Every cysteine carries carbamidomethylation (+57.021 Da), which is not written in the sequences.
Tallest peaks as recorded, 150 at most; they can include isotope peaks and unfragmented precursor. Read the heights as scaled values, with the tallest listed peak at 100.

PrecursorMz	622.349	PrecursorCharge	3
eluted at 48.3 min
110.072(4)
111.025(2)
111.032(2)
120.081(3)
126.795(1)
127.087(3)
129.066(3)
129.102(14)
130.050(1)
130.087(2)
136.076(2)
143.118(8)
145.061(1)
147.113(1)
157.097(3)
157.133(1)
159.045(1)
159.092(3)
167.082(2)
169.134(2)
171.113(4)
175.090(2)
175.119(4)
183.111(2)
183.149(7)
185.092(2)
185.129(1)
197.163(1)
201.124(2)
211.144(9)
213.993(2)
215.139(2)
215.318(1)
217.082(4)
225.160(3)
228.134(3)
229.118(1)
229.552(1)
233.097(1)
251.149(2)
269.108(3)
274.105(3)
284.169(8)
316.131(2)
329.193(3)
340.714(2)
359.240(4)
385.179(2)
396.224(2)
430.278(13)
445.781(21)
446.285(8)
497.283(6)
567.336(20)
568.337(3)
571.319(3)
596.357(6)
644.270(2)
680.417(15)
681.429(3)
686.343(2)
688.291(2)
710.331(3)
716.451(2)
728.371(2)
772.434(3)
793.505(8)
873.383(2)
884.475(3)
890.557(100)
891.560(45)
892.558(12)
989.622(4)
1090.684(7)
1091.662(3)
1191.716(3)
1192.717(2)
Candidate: VGLGSEMTTVPLLHAAIR - 99%
Matched intensity: 80%
Bonds covered: 11 of 17
Species: Homo sapiens
Neutral mass: 1864.025 Da
Order not fixed by the main ion series: V1-G2, L3-M7, A16-I17
Peaks accounted for: [(890.557, "y8"), (891.560, "y8 M+1"), (445.781, "y8^2"), (567.336, "y5"), (680.417, "y6"), (129.102, "a2"), (430.278, "y4"), (892.558, "y8 M+2"), (211.144, "internal-PL"), (143.118, "internal-GL-CO"), (793.505, "y7"), (284.169, "y5^2"), (446.285, "y8^2 M+1"), (183.149, "internal-PL-CO"), (1090.684, "y10"), (596.357, "y11^2"), (171.113, "internal-GL"), (110.072, "imm. H"), (175.119, "y1"), (359.240, "y3"), (217.082, "internal-SE"), (989.622, "y9"), (157.097, "b2"), (1191.716, "y11"), (568.337, "y5 M+1"), (228.134, "internal-GLG"), (274.105, "internal-GSE"), (1192.717, "y11 M+1"), (251.149, "internal-LH"), (396.224, "b5-H2O"), (340.714, "y6^2"), (183.111, "internal-TV-H2O"), (201.124, "internal-TV"), (233.097, "internal-MT"), (145.061, "internal-GS"), (157.133, "internal-AI-CO"), (185.129, "internal-AI")]

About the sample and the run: Taxonomy: Homo sapiens. Precursor fragmentation: HCD.